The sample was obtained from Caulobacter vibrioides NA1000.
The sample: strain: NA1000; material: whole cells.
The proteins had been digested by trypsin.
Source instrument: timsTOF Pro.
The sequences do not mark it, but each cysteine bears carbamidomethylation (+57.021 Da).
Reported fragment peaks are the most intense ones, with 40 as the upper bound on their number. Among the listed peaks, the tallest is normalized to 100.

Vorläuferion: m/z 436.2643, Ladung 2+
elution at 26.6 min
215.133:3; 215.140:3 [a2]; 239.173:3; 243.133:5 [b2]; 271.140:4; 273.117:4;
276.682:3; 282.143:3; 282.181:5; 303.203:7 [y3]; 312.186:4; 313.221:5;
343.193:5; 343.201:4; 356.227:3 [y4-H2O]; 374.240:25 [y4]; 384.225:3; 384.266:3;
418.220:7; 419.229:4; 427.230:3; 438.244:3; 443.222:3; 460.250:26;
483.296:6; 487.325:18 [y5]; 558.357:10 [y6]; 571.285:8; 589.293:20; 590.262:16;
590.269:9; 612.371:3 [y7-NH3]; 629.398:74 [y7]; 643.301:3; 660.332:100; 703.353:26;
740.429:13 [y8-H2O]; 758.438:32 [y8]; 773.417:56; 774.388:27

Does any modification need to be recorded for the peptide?
No.

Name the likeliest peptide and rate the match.
LEAAIAGVK
Posterior probability: 99%

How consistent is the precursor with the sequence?
theoretical_mz=436.2660; error=-3.9 ppm.

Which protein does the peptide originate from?
3-amino-5-hydroxybenzoic acid synthase family (CCNA_03726, A0A0H3CCY7), residues 117 to 125.